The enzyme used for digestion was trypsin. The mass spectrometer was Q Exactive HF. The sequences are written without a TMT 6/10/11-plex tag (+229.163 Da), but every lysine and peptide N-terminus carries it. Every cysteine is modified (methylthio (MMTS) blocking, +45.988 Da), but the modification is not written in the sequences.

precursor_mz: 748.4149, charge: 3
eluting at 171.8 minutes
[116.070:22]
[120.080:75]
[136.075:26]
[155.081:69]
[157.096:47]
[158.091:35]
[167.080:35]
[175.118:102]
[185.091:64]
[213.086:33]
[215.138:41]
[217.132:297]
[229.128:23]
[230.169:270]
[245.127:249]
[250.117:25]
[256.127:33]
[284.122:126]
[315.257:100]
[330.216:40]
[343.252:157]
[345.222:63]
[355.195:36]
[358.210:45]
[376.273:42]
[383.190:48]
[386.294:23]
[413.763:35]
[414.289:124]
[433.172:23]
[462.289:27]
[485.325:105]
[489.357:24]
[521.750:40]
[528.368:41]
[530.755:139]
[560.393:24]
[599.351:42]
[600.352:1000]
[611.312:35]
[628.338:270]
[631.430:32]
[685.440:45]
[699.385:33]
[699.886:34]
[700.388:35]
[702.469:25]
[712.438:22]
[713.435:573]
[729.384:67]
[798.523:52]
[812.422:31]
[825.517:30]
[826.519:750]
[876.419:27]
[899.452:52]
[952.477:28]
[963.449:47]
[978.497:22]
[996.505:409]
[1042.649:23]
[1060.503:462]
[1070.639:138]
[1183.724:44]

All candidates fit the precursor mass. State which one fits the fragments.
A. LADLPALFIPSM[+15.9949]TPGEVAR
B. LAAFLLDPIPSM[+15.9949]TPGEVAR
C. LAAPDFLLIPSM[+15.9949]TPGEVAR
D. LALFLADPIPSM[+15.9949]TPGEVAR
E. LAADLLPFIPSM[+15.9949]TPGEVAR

The answer is LAADLLPFIPSM[+15.9949]TPGEVAR, option E. How many b and y ions match? 12 for A, 13 for B, 14 for C, 12 for D and 16 for E.

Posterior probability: 0.99
Peak labels: {"immonium F": 120.08, "int(PG)": 155.08, "int(PS-CO)": 157.10, "y1-NH3": 158.09, "int(PS-H2O)": 167.08, "y1": 175.12, "int(PS)": 185.09, "int(PF-CO)": 217.13, "y2-NH3": 229.13, "tag ion": 230.17, "int(PF)": 245.13, "int(TPG)": 256.13, "int(PGE)": 284.12, "a1": 315.26, "b1": 343.25, "y3": 345.22, "int(LPF)": 358.21, "int(PGEV)": 383.19, "a2": 386.29, "b2": 414.29, "int(PSM[+15.9949]T)": 433.17, "b3": 485.33, "y10-H2O++": 521.75, "y10++": 530.76, "b4": 600.35, "y6-NH3": 611.31, "y6": 628.34, "a5": 685.44, "b5": 713.44, "y7": 729.38, "a6": 798.52, "y8-CH4SO": 812.42, "b6": 826.52, "y8": 876.42, "y9-CH4SO": 899.45, "y9": 963.45, "y10-CH4SO": 996.51, "a8": 1042.65, "y10": 1060.50, "b8": 1070.64, "b9": 1183.72}